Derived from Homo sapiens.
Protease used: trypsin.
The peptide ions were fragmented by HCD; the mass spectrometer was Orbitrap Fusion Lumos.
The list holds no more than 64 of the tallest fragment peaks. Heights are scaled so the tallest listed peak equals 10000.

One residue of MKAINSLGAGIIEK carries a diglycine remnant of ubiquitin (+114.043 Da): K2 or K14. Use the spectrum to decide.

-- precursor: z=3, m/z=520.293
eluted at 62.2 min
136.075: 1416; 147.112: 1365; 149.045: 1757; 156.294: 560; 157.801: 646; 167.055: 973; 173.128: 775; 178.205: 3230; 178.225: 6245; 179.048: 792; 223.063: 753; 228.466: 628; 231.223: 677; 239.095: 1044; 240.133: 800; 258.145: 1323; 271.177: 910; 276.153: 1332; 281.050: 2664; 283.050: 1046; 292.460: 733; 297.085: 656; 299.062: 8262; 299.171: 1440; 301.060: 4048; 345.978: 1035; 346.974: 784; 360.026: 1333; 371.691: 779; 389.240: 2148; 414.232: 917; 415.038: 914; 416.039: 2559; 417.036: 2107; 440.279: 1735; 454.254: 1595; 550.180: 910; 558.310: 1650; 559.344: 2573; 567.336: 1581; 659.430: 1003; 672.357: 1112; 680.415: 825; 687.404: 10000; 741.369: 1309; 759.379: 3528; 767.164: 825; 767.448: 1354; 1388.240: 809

Supporting ion data: y(5) at 559.344, y(7) at 687.404 and b(6) at 759.379. Fit: K2, not K14. Result: site K2, MK(+114.04)AINSLGAGIIEK.

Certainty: 0.99
Identified fragments:
* 147.112 = y(1)
* 258.145 = y(2)-H2O
* 276.153 = y(2)
* 299.171 = internal AIN
* 389.240 = y(3)
* 558.310 = b(4)
* 559.344 = y(5)
* 672.357 = b(5)
* 687.404 = y(7)
* 741.369 = b(6)-H2O
* 759.379 = b(6)